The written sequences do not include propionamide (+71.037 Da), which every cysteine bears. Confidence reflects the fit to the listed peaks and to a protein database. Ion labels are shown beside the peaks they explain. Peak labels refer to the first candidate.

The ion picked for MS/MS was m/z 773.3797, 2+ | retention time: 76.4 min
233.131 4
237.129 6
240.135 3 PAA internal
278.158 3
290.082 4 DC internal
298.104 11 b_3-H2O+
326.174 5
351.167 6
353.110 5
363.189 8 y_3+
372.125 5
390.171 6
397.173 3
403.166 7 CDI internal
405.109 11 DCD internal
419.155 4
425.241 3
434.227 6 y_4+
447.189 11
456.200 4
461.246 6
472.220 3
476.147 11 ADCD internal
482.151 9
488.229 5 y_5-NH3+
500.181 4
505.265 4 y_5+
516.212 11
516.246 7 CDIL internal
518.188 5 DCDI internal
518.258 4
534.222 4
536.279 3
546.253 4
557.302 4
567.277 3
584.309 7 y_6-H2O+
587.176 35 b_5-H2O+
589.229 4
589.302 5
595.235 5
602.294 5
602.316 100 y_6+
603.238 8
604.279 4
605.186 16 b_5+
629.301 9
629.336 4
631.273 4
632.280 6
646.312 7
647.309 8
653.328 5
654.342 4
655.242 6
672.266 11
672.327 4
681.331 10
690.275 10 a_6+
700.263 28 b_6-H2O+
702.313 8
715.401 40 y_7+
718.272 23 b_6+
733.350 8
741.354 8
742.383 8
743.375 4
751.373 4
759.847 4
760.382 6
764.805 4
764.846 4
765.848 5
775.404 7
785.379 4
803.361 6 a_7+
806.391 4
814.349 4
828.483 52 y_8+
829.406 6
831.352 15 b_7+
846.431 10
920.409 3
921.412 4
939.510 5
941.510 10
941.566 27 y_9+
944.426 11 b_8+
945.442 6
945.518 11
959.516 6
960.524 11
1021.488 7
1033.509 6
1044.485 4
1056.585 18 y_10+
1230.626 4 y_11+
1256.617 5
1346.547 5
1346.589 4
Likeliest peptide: EADCDILIPAASEK (99%)
Share of listed intensity explained: 53% | Organism: Homo sapiens | Observed mass: 1544.745 Da | Stretches of unproven order: E1-D3, S12-K14

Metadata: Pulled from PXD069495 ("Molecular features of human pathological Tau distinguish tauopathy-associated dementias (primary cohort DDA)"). The sample analysed here came from Homo sapiens. The sample: material: cerebral cortex; clinical group: chronic traumatic encephalopathy; extract: sarkosyl-insoluble fraction. Digest: trypsin. What were the spectra measured on? timsTOF Pro.